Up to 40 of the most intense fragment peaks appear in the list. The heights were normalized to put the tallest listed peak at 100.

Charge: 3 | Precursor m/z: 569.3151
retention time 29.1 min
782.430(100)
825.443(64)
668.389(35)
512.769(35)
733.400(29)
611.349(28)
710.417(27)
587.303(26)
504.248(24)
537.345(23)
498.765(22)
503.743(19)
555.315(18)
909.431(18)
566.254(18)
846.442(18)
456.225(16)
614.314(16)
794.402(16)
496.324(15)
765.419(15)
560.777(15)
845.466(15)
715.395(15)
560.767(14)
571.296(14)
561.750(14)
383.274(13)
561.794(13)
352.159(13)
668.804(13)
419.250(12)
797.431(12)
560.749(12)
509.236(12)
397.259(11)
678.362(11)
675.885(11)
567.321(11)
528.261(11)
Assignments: 352.16 [int(DVH)] | 383.27 [b3] | 397.26 [y3] | 496.32 [y4] | 498.77 [b9++] | 537.35 [b5] | 611.35 [y5] | 668.39 [b6] | 710.42 [y6] | 782.43 [b7] | 825.44 [y7]
Candidate: LLRPGMNVDVDVHLK
Estimated confidence: near certain
Lower-ranked matches: nothing close
Molecular formula: C75H128N22O21S
Precursor mass error: -6.5 ppm
Explained intensity: 43%
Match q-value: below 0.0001
Observed mass: 1704.923 Da
Stretches of unproven order: L1-R3, P4-G5, H13-K15

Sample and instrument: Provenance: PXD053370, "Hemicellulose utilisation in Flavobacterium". Taxon: Flavobacterium sp. F52. Sample details: strain: DSM2064 (UW101); material: whole cells; medium: minimal A medium with xyloglucan. Protein cleavage by trypsin. Tandem mass spectra were obtained on Orbitrap Fusion.